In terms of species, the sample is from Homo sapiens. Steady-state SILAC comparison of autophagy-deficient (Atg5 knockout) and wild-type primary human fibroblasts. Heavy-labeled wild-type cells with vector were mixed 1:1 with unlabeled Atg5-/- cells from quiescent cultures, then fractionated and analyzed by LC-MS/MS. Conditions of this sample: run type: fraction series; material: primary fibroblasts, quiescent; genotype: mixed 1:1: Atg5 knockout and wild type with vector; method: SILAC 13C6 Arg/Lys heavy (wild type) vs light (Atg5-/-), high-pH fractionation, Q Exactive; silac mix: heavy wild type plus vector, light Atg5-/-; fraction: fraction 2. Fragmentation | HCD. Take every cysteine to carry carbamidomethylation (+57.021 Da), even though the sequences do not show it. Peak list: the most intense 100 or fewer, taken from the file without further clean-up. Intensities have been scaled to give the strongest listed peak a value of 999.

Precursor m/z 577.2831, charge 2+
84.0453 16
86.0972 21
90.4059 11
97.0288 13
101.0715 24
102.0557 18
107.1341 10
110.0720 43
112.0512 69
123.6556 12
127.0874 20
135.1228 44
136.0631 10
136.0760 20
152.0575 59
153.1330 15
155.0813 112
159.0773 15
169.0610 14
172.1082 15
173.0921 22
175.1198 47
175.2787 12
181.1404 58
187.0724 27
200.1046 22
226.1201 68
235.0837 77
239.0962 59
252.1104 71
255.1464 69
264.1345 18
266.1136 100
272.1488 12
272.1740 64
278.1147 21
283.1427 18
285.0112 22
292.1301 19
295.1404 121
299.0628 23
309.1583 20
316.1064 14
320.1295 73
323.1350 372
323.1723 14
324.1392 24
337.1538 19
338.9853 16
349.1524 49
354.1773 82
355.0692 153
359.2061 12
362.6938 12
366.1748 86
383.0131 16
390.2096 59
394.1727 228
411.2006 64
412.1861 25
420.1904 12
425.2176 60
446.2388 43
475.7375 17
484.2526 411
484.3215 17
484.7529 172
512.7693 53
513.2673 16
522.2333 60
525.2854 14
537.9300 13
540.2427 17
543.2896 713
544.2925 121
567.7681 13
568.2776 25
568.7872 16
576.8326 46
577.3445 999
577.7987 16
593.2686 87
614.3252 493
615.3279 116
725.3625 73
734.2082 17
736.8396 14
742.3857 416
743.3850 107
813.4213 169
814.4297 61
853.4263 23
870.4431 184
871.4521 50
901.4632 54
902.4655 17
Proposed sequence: EGPGAQAPSSPR - almost certain
Mods: none
Molecular formula: C47H76N16O18
Calculated mass: 1152.5523 Da
Mass error: -0.6 ppm
Share of listed intensity explained: 65%
Bond coverage: 11 of 11
Source protein: Alpha-taxilin (TXLNA, P40222)
Taxon: Homo sapiens
Annotation: 175.1198 -> y1, 272.1740 -> y2, 359.2061 -> y3, 446.2388 -> y4, 543.2896 -> y5, 614.3252 -> y6, 742.3857 -> y7, 813.4213 -> y8, 870.4431 -> y9, 484.2526 -> y10^2, 512.7693 -> y11^2, 187.0724 -> b2, 412.1861 -> b5, 540.2427 -> b6, 255.1464 -> y2-NH3, 525.2854 -> y5-H2O, 725.3625 -> y7-NH3, 362.6938 -> y7-H2O^2, 853.4263 -> y9-NH3, 475.7375 -> y10-NH3^2, 169.0610 -> b2-H2O, 266.1136 -> b3-H2O, 323.1350 -> b4-H2O, 394.1727 -> b5-H2O, 522.2333 -> b6-H2O, 593.2686 -> b7-H2O, 102.0557 -> a1, 159.0773 -> a2, 568.2776 -> parent-H2O^2, 127.0874 -> int(GP-CO), 155.0813 -> int(GP), 172.1082 -> int(AQ-CO), 200.1046 -> int(AQ), 226.1201 -> int(PGA), 283.1427 -> int(GPGA), 354.1773 -> int(PGAQ), 425.2176 -> int(PGAQA), 84.0453 -> E-H2O immonium, 101.0715 -> Q immonium, 324.1392 -> b4-H2O M+1, 484.7529 -> y10^2 M+1, 513.2673 -> y11^2 M+1, 544.2925 -> y5 M+1, 615.3279 -> y6 M+1, 743.3850 -> y7 M+1, 814.4297 -> y8 M+1, 871.4521 -> y9 M+1